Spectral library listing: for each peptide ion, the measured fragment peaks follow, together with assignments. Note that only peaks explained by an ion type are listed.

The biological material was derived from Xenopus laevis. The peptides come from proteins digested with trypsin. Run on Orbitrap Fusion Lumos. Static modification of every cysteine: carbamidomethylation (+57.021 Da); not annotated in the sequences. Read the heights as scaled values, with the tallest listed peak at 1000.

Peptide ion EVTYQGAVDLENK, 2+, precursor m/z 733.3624
peak_mz: 101.071; rel: 103; id: immonium Q,
peak_mz: 136.075; rel: 584; id: immonium Y,
peak_mz: 201.123; rel: 773; id: a2,
peak_mz: 229.118; rel: 398; id: b2,
peak_mz: 237.123; rel: 490; id: TY-CO internal,
peak_mz: 261.158; rel: 277; id: y2,
peak_mz: 265.119; rel: 308; id: TY internal,
peak_mz: 312.155; rel: 484; id: b3-H2O,
peak_mz: 618.308; rel: 225; id: y5,
peak_mz: 845.436; rel: 1000; id: y8,
peak_mz: 956.469; rel: 288; id: y9-NH3,
peak_mz: 973.488; rel: 257; id: y9,
peak_mz: 1136.563; rel: 233; id: y10
Estimated confidence: 99%

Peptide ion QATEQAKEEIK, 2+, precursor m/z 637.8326
peak_mz: 101.071; rel: 171; id: a1,
peak_mz: 102.055; rel: 169; id: immonium E,
peak_mz: 129.102; rel: 521; id: y1-H2O,
peak_mz: 130.086; rel: 357; id: y1-NH3,
peak_mz: 147.113; rel: 1000; id: y1,
peak_mz: 172.108; rel: 494; id: a2,
peak_mz: 182.092; rel: 281; id: b2-H2O,
peak_mz: 183.076; rel: 115; id: b2-NH3,
peak_mz: 200.103; rel: 506; id: b2,
peak_mz: 231.097; rel: 110; id: TE internal,
peak_mz: 242.186; rel: 84; id: y2-H2O,
peak_mz: 260.197; rel: 726; id: y2,
peak_mz: 283.141; rel: 73; id: b3-H2O,
peak_mz: 284.124; rel: 170; id: b3-NH3,
peak_mz: 301.150; rel: 88; id: b3,
peak_mz: 371.232; rel: 82; id: y3-H2O,
peak_mz: 389.240; rel: 119; id: y3,
peak_mz: 412.184; rel: 85; id: b4-H2O,
peak_mz: 413.166; rel: 89; id: b4-NH3,
peak_mz: 430.192; rel: 75; id: b4,
peak_mz: 500.275; rel: 71; id: y4-H2O,
peak_mz: 518.282; rel: 101; id: y4,
peak_mz: 612.262; rel: 97; id: b6-NH3,
peak_mz: 628.827; rel: 372; id: precursor-H2O++,
peak_mz: 646.377; rel: 66; id: y5,
peak_mz: 717.417; rel: 183; id: y6,
peak_mz: 845.474; rel: 110; id: y7,
peak_mz: 974.511; rel: 106; id: y8,
peak_mz: 997.466; rel: 87; id: b9-H2O,
peak_mz: 998.442; rel: 122; id: b9-NH3,
peak_mz: 1015.474; rel: 76; id: b9,
peak_mz: 1075.563; rel: 191; id: y9
Estimated confidence: 99%

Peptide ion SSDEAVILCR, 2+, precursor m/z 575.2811
peak_mz: 102.055; rel: 157; id: immonium E,
peak_mz: 147.076; rel: 609; id: a2,
peak_mz: 157.061; rel: 260; id: b2-H2O,
peak_mz: 171.113; rel: 49; id: AV internal,
peak_mz: 173.091; rel: 105; id: EA-CO internal,
peak_mz: 175.071; rel: 492; id: b2,
peak_mz: 175.119; rel: 384; id: y1,
peak_mz: 185.056; rel: 78; id: SD-H2O internal,
peak_mz: 201.087; rel: 84; id: EA internal,
peak_mz: 203.066; rel: 123; id: SD internal,
peak_mz: 217.081; rel: 140; id: DE-CO internal,
peak_mz: 245.077; rel: 609; id: DE internal,
peak_mz: 272.087; rel: 525; id: b3-H2O,
peak_mz: 290.099; rel: 461; id: b3,
peak_mz: 298.104; rel: 62; id: DEA-H2O internal,
peak_mz: 314.097; rel: 70; id: SDE-H2O internal,
peak_mz: 316.114; rel: 509; id: DEA internal,
peak_mz: 318.122; rel: 140; id: y2-NH3,
peak_mz: 332.110; rel: 117; id: SDE internal,
peak_mz: 335.150; rel: 377; id: y2,
peak_mz: 391.145; rel: 69; id: a4,
peak_mz: 401.133; rel: 119; id: b4-H2O,
peak_mz: 403.147; rel: 106; id: SDEA internal,
peak_mz: 419.142; rel: 177; id: b4,
peak_mz: 431.209; rel: 64; id: y3-NH3,
peak_mz: 448.233; rel: 579; id: y3,
peak_mz: 472.168; rel: 156; id: b5-H2O,
peak_mz: 490.178; rel: 208; id: b5,
peak_mz: 561.318; rel: 1000; id: y4,
peak_mz: 589.247; rel: 102; id: b6,
peak_mz: 660.386; rel: 752; id: y5,
peak_mz: 731.423; rel: 539; id: y6,
peak_mz: 860.466; rel: 147; id: y7,
peak_mz: 975.492; rel: 250; id: y8
Estimated confidence: 99%

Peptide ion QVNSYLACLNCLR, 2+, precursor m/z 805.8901
peak_mz: 101.071; rel: 207; id: a1,
peak_mz: 136.076; rel: 340; id: immonium Y,
peak_mz: 175.119; rel: 389; id: y1,
peak_mz: 200.139; rel: 871; id: a2,
peak_mz: 211.107; rel: 266; id: b2-NH3,
peak_mz: 228.134; rel: 271; id: b2,
peak_mz: 324.168; rel: 253; id: b3-H2O,
peak_mz: 342.177; rel: 178; id: b3,
peak_mz: 412.185; rel: 291; id: b4-NH3,
peak_mz: 675.360; rel: 225; id: y5,
peak_mz: 796.896; rel: 450; id: precursor-H2O++,
peak_mz: 797.383; rel: 393; id: precursor-NH3++,
peak_mz: 835.393; rel: 642; id: y6,
peak_mz: 906.430; rel: 913; id: y7,
peak_mz: 1019.511; rel: 1000; id: y8,
peak_mz: 1182.577; rel: 263; id: y9,
peak_mz: 1383.643; rel: 749; id: y11
Estimated confidence: 99%

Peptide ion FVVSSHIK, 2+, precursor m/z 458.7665
peak_mz: 101.107; rel: 23; id: immonium K,
peak_mz: 110.071; rel: 43; id: immonium H,
peak_mz: 120.080; rel: 773; id: immonium F,
peak_mz: 129.102; rel: 205; id: y1-H2O,
peak_mz: 130.086; rel: 34; id: y1-NH3,
peak_mz: 147.113; rel: 107; id: y1,
peak_mz: 219.149; rel: 1000; id: a2,
peak_mz: 247.144; rel: 276; id: b2,
peak_mz: 335.694; rel: 41; id: y6++,
peak_mz: 397.260; rel: 58; id: y3,
peak_mz: 411.198; rel: 117; id: VSSH internal,
peak_mz: 484.291; rel: 85; id: y4,
peak_mz: 571.320; rel: 288; id: y5,
peak_mz: 670.388; rel: 806; id: y6
Estimated confidence: 95%